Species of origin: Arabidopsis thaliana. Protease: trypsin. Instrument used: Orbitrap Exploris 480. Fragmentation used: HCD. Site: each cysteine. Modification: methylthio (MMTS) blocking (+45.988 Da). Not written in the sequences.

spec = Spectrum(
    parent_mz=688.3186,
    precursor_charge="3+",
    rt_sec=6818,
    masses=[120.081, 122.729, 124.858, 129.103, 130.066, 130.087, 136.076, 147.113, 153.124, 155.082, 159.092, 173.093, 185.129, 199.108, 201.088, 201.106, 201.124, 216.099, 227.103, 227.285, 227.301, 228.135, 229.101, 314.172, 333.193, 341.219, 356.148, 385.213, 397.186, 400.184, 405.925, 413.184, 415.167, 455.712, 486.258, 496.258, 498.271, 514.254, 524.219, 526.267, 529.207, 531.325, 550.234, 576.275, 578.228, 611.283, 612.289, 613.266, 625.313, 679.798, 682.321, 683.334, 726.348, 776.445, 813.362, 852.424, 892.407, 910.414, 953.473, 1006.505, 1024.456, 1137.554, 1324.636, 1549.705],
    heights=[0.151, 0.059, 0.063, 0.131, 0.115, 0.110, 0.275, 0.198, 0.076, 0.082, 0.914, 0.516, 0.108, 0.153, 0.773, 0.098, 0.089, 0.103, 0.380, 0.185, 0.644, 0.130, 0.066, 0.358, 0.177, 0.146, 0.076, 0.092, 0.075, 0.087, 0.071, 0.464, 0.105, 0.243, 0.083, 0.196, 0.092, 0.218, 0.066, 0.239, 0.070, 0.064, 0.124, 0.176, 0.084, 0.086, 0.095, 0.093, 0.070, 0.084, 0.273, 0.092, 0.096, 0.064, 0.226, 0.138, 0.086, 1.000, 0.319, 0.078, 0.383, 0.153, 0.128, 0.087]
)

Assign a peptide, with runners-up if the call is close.
AEIAEPEWINPMADYWK
Match confidence: 90%

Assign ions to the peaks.
y1-H2O 129.103
y1-NH3 130.087
immonium Y 136.076
y1 147.113
immonium W 159.092
a2 173.093
internal IA 185.129
internal EP-CO 199.108
b2 201.088
internal PM-CO 201.106
internal EP 227.103
internal IN 228.135
internal PM 229.101
b3 314.172
y2 333.193
internal EPE 356.148
b4 385.213
internal PEW 413.184
internal PMAD 415.167
y7++ 455.712
a5 486.258
y3 496.258
b5 514.254
internal PEWI 526.267
internal PMADY 578.228
y4 611.283
y5 682.321
y6 813.362
y7-H2O 892.407
y7 910.414
y8 1024.456
y9 1137.554